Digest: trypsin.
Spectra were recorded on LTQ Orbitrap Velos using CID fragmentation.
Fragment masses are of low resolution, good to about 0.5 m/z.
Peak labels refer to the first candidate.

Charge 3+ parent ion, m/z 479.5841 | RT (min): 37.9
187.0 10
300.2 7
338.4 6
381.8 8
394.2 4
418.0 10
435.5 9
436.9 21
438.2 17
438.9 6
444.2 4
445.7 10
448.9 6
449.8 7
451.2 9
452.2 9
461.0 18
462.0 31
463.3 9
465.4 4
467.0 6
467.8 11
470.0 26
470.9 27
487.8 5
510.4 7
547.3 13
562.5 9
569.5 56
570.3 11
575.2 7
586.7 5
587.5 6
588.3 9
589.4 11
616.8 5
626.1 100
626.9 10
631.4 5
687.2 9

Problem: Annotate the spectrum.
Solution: y5 547.3; y8²⁺ 438.2; y9²⁺ 487.8; y10²⁺ 569.5; y11²⁺ 626.1; b2 187.0; b3 300.2; b4 463.3; b8²⁺ 445.7; b9²⁺ 510.4; b8-H2O²⁺ 436.9; y7²⁺ or b7²⁺ 381.8; y4 or y11³⁺ 418.0

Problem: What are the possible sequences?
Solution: GEIYVLSKEEGGR
Probability correct: 0.99

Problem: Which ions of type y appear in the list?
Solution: y5, y8, y9, y10 and y11.

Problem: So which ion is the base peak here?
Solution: m/z 626.1: y11²⁺, the last 11 residues (IYVLSKEEGGR), charge 2+.